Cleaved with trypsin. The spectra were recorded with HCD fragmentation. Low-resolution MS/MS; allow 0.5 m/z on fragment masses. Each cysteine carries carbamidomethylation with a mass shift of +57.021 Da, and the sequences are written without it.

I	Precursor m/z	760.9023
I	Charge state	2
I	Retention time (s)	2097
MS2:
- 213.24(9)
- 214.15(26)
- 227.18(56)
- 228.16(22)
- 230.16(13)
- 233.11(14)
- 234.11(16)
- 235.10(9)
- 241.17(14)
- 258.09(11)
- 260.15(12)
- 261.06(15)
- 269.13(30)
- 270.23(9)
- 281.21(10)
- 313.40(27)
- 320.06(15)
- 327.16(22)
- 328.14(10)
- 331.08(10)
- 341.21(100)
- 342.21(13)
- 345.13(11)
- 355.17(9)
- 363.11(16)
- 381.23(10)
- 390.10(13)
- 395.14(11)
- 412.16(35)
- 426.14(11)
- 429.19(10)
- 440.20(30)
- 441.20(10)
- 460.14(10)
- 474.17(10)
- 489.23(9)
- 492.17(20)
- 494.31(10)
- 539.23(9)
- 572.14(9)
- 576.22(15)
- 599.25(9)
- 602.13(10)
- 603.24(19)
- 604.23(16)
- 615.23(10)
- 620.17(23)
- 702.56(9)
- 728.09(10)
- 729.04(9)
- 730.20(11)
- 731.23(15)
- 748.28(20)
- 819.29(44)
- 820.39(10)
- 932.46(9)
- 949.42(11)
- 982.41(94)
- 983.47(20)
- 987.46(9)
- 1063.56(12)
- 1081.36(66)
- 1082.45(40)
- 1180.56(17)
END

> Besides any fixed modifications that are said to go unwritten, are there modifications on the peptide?
No, nothing to report.

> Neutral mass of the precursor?
1519.790 Da, i.e. (m/z − 1.00728) × 2.

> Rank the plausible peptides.
LLNVVYAQQEESK
Estimated confidence: very strong

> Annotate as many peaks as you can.
227.18	b2
234.11	y2
341.21	b3
345.13	y3-H2O
363.11	y3
412.16	a4
440.20	b4
441.20	b4 isotope
474.17	y4-H2O
492.17	y4
539.23	b5
603.24	y5-NH3
620.17	y5
731.23	y6-NH3
748.28	y6
819.29	y7
820.39	y7 isotope
982.41	y8
983.47	y8 isotope
1081.36	y9
1082.45	y9 isotope
1180.56	y10

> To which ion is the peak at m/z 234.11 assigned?
Peak at m/z 234.11, assigned y2: the last 2 residues (SK), charge 1+.